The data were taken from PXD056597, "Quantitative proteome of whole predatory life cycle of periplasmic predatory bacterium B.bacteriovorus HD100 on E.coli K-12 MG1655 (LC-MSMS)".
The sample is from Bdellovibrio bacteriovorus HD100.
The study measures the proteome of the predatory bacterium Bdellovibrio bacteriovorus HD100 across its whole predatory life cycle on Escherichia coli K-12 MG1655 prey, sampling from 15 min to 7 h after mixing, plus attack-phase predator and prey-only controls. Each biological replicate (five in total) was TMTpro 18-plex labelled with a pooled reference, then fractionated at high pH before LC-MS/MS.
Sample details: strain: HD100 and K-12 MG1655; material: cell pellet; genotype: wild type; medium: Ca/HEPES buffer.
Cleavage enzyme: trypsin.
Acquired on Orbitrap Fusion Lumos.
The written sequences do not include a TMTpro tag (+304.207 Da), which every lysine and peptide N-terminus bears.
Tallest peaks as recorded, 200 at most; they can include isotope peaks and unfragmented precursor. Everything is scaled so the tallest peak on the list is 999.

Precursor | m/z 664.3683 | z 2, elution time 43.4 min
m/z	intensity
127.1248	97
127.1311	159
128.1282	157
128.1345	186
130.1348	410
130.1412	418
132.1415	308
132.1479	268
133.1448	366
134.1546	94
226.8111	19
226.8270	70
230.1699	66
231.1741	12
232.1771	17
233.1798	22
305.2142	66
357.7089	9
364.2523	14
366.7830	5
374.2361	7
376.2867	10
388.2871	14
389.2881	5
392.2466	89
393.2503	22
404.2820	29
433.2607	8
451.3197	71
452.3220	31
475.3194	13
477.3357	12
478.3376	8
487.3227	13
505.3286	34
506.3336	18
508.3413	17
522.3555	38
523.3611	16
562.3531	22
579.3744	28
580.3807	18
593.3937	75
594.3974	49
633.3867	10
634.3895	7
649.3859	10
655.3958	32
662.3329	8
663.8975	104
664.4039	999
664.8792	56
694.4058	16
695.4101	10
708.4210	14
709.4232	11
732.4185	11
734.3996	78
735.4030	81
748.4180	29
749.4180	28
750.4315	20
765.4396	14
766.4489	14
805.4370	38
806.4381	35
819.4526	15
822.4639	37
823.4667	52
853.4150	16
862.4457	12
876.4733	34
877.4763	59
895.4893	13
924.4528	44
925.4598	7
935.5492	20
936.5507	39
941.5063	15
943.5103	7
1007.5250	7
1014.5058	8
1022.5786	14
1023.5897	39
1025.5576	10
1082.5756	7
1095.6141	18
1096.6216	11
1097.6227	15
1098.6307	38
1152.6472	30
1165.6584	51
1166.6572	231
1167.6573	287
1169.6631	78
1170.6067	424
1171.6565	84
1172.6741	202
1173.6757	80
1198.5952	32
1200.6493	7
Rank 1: VASSTFQGAR
Posterior probability: 90%
Competing matches: -
Modifications: only the fixed ones; Molecular formula: C51[13C]7H95N15[15N]2O18; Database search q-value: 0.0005; Protein: Serine protease, subtilase family (Bd2269, Q6MKV8); Protein positions: 359-368; Protein's organism: Bdellovibrio bacteriovorus; Measured neutral mass: 1326.722 Da; Order not fixed by the main ion series: F6-Q7, A9-R10
Marked peaks:
853.4150	y8
924.4528	y9 +A
404.2820	b1 +V
475.3194	b2 +A
562.3531	b3 +S
649.3859	b4 +S
750.4315	b5 +T
1025.5576	b7 +FQ
1082.5756	b8 +G
732.4185	b5-H2O
376.2867	a1
305.2142	intact tag
127.1248	reporter ion
127.1311	reporter ion
128.1282	reporter ion
128.1345	reporter ion
130.1348	reporter ion
130.1412	reporter ion
132.1415	reporter ion
132.1479	reporter ion
133.1448	reporter ion
134.1546	reporter ion
925.4598	y9 isotope
Looks chimeric with: SLGGDAAK/2 at m/z 663.90, with y1 451.3197, b2 505.3286, y2 522.3555, y3 593.3937, y4 708.4210, b5 734.3996, y5 765.4396, b6 805.4370, y6 822.4639, b7 876.4733, y7 935.5492